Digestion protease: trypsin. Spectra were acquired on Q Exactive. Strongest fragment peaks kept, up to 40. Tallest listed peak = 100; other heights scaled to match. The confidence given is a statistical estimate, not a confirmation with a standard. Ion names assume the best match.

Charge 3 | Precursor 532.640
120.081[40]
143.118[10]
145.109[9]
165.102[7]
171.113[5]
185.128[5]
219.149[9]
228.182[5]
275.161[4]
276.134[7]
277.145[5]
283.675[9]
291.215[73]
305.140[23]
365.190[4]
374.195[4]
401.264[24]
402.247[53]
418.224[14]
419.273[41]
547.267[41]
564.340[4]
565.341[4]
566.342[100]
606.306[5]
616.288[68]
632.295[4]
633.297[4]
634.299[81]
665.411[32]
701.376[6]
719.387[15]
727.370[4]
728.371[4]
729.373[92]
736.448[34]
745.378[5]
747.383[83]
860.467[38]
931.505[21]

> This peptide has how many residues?
Length: 11 residues.

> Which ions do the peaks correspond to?
imm F at 120.081, int. AV-CO at 143.118, intact tag at 145.109, int. AV at 171.113, int. IA at 185.128, y3-NH3++ at 275.161, int. FQ at 276.134, a1 at 277.145, y3++ at 283.675, y1 at 291.215, b1 at 305.140, y2-H2O at 401.264, y2-NH3 at 402.247, b2 at 418.224, y2 at 419.273, b3 at 547.267, y3 at 566.342, a4 at 606.306, b4-H2O at 616.288, b4 at 634.299, y4 at 665.411, a5 at 719.387, b5-H2O at 729.373, y5 at 736.448, b5 at 747.383, b6 at 860.467, b7 at 931.505

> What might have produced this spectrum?
(+144.10)-C(+57.02)IESLIAVFQK(+144.10), almost certain

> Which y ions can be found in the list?
y1, y2, y3, y4 and y5.